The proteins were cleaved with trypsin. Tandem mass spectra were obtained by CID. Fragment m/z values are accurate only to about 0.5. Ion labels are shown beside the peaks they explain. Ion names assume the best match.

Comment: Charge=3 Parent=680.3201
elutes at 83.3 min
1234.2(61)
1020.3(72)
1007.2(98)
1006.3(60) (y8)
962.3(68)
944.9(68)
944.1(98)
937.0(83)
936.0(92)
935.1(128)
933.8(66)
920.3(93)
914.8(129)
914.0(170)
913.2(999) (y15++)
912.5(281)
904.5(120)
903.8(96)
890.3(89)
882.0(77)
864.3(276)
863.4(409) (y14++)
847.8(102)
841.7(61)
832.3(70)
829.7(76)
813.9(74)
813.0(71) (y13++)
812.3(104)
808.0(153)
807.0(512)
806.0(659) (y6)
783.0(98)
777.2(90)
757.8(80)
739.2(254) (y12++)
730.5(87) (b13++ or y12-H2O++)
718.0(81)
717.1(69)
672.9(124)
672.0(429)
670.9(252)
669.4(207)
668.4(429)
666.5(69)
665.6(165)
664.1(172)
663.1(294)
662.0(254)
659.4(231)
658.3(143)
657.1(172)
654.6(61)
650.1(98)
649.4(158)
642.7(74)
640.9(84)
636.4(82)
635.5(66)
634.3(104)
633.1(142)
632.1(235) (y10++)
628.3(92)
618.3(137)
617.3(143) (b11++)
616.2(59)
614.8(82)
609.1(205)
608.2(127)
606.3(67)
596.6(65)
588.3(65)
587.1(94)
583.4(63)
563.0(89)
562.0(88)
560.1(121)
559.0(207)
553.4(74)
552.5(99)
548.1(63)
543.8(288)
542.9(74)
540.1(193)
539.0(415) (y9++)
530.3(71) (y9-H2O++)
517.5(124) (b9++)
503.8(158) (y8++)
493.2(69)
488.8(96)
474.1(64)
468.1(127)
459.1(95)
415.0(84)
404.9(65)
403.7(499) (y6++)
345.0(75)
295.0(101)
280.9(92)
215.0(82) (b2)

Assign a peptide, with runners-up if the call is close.
* DVVTFLTWAAEPEM[+15.9949]EER, 0.99

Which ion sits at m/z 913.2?
The identity of the m/z 913.2 peak is y15++: the last 15 residues (VTFLTWAAEPEMEER), charge 2+.

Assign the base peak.
m/z 913.2 corresponds to y15++, i.e. the last 15 residues (VTFLTWAAEPEMEER), charge 2+.

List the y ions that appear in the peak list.
y6, y8, y9, y10, y12, y13, y14 and y15.

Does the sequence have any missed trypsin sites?
None were missed.